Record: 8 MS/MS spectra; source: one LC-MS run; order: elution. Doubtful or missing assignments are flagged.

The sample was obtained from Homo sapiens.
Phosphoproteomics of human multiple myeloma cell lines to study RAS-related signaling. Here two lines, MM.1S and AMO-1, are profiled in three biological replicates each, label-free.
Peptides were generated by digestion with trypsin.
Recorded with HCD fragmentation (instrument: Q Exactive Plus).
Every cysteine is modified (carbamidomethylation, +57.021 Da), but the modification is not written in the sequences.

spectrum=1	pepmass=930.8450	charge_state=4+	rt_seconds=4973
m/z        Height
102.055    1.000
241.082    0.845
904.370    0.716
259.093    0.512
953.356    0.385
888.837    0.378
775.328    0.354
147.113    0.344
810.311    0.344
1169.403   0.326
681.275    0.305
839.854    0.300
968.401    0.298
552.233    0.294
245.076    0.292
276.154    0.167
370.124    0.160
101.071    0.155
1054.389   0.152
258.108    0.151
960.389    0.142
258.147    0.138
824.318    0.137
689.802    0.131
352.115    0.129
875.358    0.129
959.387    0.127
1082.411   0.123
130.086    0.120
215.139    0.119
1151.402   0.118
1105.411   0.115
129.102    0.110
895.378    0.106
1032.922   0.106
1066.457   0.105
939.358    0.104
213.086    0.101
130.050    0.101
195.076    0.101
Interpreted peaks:
101.071: Q immonium
102.055: E immonium
129.102: y1-H2O
130.086: y1-NH3
147.113: y1
215.139: a2
241.082: internal EE-H2O
245.076: internal ED
258.108: internal EQ
258.147: y2-H2O
259.093: internal EE
276.154: y2
552.233: y4
681.275: y5
689.802: b12-H3PO4 2+
775.328: b14-H3PO4 2+
810.311: y6
824.318: b14 2+
839.854: b15-H3PO4 2+
875.358: y7-CH4SO
888.837: b15 2+
904.370: b16-H3PO4 2+
939.358: y7
953.356: b16 2+
968.401: b17-H3PO4 2+
1032.922: b18-H3PO4 2+
1054.389: y8
1105.411: b27 3+
1151.402: y9-H2O
1169.403: y9
Call: LEGT[Phospho]EHRQDNDTGNEEQEEEEDDEEEM[Oxidation]EEK with an M+2 precursor
Confidence: 60%
Competing matches: LEGTEHRQDNDT[Phospho]GNEEQEEEEDDEEEM[Oxidation]EEK with an M+2 precursor, probability 35%
The doubt is over which residue is modified.
Organism: Homo sapiens | Neutral mass: 3719.351 Da (M+2 peak)

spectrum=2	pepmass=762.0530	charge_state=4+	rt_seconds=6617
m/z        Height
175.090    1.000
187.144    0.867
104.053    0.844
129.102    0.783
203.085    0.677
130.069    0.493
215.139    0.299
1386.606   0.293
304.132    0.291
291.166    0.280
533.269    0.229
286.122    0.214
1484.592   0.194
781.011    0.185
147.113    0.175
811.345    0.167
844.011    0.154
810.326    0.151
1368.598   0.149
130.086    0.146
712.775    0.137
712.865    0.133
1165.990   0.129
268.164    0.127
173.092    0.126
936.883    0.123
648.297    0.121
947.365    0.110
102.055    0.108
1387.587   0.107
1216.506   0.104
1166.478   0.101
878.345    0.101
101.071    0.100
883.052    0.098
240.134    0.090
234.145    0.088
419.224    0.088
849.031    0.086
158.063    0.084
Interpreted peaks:
101.071: Q immonium
102.055: E immonium
104.053: M immonium
129.102: y1-H2O
130.086: y1-NH3
147.113: y1
173.092: internal AT
175.090: a2
187.144: internal TL-CO
203.085: b2
215.139: internal TL
234.145: y2
286.122: b3-H2O
291.166: y3
304.132: b3
419.224: y4
533.269: y5
648.297: y6
878.345: y8
947.365: y9-H3PO4
Call: MATLTSGGEKPNKDLES[Phospho]CS[Phospho]DDDNQGSK with an M+1 precursor
Confidence: 25%
Competing matches: MATLTS[Phospho]GGEKPNKDLESCS[Phospho]DDDNQGSK with an M+1 precursor, probability 25%; MATLTS[Phospho]GGEKPNKDLES[Phospho]CSDDDNQGSK with an M+1 precursor, probability 15%; MATLT[Phospho]SGGEKPNKDLESCS[Phospho]DDDNQGSK with an M+1 precursor, probability 10%; something else, probability 25%
The doubt is over which residue is modified.
Neutral mass: 3044.183 Da (M+1 peak)

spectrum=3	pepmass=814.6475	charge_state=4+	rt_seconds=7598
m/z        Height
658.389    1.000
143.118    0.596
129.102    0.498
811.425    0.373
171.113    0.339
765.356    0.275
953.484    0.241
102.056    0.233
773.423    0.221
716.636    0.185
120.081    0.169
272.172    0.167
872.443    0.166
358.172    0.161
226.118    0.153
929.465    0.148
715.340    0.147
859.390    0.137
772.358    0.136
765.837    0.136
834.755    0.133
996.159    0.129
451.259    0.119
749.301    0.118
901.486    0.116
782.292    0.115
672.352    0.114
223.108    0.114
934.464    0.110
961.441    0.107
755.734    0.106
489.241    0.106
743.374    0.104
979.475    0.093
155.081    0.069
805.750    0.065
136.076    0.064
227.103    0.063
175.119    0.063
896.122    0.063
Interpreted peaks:
102.056: E immonium
143.118: a2
171.113: b2
175.119: y1
358.172: internal GQTA
451.259: y8 2+
658.389: y6
773.423: y7
811.425: y23 3+
929.465: y18 2+
Call: GLEGNANS[Phospho]PAHLRGPEQTSGQTAKDPSVSIR with an M+1 precursor
Confidence: 50%
Competing matches: something else, probability 50%
Neutral mass: 3254.561 Da (M+1 peak)

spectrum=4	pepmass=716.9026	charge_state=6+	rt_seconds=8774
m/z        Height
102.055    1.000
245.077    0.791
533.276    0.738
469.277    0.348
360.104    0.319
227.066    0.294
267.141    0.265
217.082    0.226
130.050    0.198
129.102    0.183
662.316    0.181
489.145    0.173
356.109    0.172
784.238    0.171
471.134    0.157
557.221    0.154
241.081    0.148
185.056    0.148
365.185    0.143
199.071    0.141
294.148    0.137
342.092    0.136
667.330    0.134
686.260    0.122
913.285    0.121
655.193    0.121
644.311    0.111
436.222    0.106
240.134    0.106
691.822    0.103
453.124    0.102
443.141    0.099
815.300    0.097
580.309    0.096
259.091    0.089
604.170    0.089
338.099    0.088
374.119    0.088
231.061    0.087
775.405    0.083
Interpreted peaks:
102.055: E immonium
129.102: y1-H2O
240.134: b2-H2O
267.141: y5 2+
294.148: y2
342.092: internal EDD-H2O
356.109: internal DEE-H2O
360.104: internal EDD
365.185: y3
374.119: internal DEE
436.222: y4
469.277: y5-CH4SO
489.145: internal EEDD
533.276: y5
557.221: b5-H3PO4
644.311: y6-H2O
655.193: b5
662.316: y6
686.260: b6-H3PO4
775.405: y7
784.238: b6
815.300: b7-H3PO4
913.285: b7
Call: KEDS[Phospho]DEEEDDDS[Phospho]EEDEEDDEDEDEDEDEIEPAAM[Oxidation]K with an M+1 precursor
Confidence: 90%
Competing matches: none
Organism: Homo sapiens | Neutral mass: 4295.372 Da (M+1 peak) | Stretches of unproven order: K1-D5, E8-E28, M34-K35

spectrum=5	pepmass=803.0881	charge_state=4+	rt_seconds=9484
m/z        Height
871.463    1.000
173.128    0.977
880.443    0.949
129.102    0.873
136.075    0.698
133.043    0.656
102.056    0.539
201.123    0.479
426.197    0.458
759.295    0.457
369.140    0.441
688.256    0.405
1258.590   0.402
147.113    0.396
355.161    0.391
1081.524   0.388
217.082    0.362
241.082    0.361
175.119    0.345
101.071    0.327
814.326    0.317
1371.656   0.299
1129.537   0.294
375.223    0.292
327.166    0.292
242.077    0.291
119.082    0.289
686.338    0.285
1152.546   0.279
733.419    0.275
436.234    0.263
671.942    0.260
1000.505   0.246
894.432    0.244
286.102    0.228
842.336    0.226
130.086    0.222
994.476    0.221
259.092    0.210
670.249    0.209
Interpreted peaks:
101.071: Q immonium
102.056: E immonium
129.102: y1-H2O
130.086: y1-NH3
133.043: C(cam) immonium
147.113: y1
173.128: a2
201.123: b2
355.161: internal EPQ
436.234: y7 2+
686.338: y11 2+
688.256: b6-H3PO4
759.295: b7-H3PO4
871.463: y7
894.432: y15 2+
1000.505: y8
1129.537: y9
1258.590: y10
1371.656: y11
Call: SIS[Phospho]CEEATCSDTSESILEEEPQENQKK with an M+1 precursor
Confidence: 60%
Competing matches: SISCEEATCS[Phospho]DTSESILEEEPQENQKK with an M+1 precursor, probability 15%; something else, probability 25%
The doubt is over which residue is modified.
Neutral mass: 3208.323 Da (M+1 peak)

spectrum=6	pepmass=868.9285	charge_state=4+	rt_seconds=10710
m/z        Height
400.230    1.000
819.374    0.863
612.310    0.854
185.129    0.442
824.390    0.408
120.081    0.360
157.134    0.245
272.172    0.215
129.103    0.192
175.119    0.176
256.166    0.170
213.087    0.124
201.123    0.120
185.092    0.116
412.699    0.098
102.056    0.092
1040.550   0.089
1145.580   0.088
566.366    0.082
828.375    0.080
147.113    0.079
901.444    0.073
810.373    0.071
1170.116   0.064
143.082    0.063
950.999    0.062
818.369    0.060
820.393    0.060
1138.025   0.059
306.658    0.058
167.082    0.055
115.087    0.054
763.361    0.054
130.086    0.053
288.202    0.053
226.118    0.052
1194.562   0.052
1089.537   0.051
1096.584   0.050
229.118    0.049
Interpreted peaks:
102.056: E immonium
115.087: internal AA-CO
120.081: F immonium
143.082: internal AA
157.134: a2
175.119: y1
185.092: internal PD-CO
185.129: b2
213.087: internal PD
226.118: internal PQ
256.166: b3
306.658: y5 2+
400.230: y3
412.699: y7 2+
612.310: y5
824.390: y7
950.999: y17 2+
1089.537: y19-H2O 2+
1138.025: b21 2+
1145.580: b22-H3PO4 2+
Call: LAAAEETAVS[Phospho]PRKS[Phospho]PRPAGPQLFLPDPDPQR with an M+1 precursor
Confidence: 70%
Competing matches: LAAAEET[Phospho]AVSPRKS[Phospho]PRPAGPQLFLPDPDPQR with an M+1 precursor, probability 10%; LAAAEET[Phospho]AVS[Phospho]PRKSPRPAGPQLFLPDPDPQR with an M+1 precursor, probability 10%
The doubt is over which residue is modified.
Organism: Homo sapiens | Neutral mass: 3471.685 Da (M+1 peak)

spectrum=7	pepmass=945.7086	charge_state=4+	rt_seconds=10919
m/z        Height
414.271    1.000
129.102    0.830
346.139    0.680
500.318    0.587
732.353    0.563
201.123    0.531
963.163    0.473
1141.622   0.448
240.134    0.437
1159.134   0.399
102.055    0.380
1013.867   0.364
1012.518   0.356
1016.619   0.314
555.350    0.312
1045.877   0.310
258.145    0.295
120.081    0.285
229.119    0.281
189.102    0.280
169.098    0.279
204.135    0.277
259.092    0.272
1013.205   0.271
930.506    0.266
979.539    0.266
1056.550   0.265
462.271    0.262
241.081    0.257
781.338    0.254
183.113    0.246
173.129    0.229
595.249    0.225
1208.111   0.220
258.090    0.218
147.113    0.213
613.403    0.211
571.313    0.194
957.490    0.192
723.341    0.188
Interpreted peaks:
102.055: E immonium
120.081: F immonium
129.102: y1-H2O
147.113: y1
173.129: a2
183.113: b2-H2O
201.123: b2
204.135: y2
414.271: y4
571.313: y12 2+
613.403: y6
1141.622: y12
1159.134: y23-H3PO4 2+
1208.111: y23 2+
Call: ISSFETFGSS[Phospho]QLPDKGAQRLS[Phospho]LQPSSGEAAKPLGK with an M+1 precursor
Confidence: 15%
Competing matches: ISSFETFGS[Phospho]SQLPDKGAQRLS[Phospho]LQPSSGEAAKPLGK with an M+1 precursor, probability 15%; ISSFET[Phospho]FGSSQLPDKGAQRLS[Phospho]LQPSSGEAAKPLGK with an M+1 precursor, probability 10%; ISS[Phospho]FETFGSSQLPDKGAQRLS[Phospho]LQPSSGEAAKPLGK with an M+1 precursor, probability 10%; something else, probability 50%
The doubt is over which residue is modified.
Neutral mass: 3778.805 Da (M+1 peak)

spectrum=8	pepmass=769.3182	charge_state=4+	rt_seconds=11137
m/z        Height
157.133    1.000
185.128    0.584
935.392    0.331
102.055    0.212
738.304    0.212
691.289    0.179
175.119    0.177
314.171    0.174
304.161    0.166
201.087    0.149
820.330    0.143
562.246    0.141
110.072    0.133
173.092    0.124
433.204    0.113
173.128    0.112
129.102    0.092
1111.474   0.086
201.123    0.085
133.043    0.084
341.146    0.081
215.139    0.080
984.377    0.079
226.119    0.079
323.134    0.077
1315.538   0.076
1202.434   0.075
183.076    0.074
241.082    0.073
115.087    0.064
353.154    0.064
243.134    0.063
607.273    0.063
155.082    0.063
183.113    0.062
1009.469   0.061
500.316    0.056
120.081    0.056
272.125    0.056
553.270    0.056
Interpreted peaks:
102.055: E immonium
110.072: H immonium
133.043: C(cam) immonium
157.133: a2
173.092: internal EA-CO
173.128: internal SL-CO
175.119: y1
183.076: internal EA-H2O
183.113: internal SL-H2O
185.128: b2
201.087: internal EA
201.123: internal SL
215.139: internal LE-CO
243.134: internal LE
272.125: internal EAA
304.161: y2
314.171: b3
353.154: internal SQH
433.204: y3
562.246: y4
691.289: y5
820.330: y6
984.377: y16-H3PO4 2+
Call: ALEAASLSQHPPSLCIS[Phospho]DS[Phospho]EEEEEER with an M+1 precursor
Confidence: 15%
Competing matches: ALEAASLSQHPPS[Phospho]LCIS[Phospho]DSEEEEEER with an M+1 precursor, probability 15%; ALEAASLSQHPPS[Phospho]LCISDS[Phospho]EEEEEER with an M+1 precursor, probability 15%; ALEAAS[Phospho]LSQHPPSLCIS[Phospho]DSEEEEEER with an M+1 precursor, probability 10%; something else, probability 45%
The doubt is over which residue is modified.
Neutral mass: 3073.244 Da (M+1 peak)